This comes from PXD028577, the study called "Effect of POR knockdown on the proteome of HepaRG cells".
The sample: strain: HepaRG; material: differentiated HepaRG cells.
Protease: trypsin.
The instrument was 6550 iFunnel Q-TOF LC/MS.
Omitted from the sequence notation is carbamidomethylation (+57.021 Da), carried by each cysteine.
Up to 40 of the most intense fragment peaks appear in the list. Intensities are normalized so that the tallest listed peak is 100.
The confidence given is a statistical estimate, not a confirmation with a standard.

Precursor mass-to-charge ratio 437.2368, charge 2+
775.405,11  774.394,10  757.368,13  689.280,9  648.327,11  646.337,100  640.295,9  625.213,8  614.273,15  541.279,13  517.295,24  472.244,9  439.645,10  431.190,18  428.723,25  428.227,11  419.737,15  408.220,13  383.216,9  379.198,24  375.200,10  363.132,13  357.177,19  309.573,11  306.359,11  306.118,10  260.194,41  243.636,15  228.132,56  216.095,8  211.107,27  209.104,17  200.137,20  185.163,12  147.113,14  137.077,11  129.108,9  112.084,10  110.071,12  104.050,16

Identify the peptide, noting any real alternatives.
VQEQELK
Probability: 0.98
Next best: none

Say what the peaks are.
147.113 → y(1)
260.194 → y(2)
517.295 → y(4)
646.337 → y(5)
774.394 → y(6)
228.132 → b(2)
357.177 → b(3)
614.273 → b(5)
757.368 → y(6)-NH3
211.107 → b(2)-NH3
200.137 → a(2)
428.227 → precursor-H2O++
428.723 → precursor-NH3++

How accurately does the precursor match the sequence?
By calculation the m/z is 437.2374, which means an error of -1.5 ppm.

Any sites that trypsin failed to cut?
There are none.

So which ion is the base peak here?
Peak m/z 646.337 -> y(5): the last 5 residues (EQELK), charge 1+.

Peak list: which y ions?
y1, y2, y4, y5 and y6.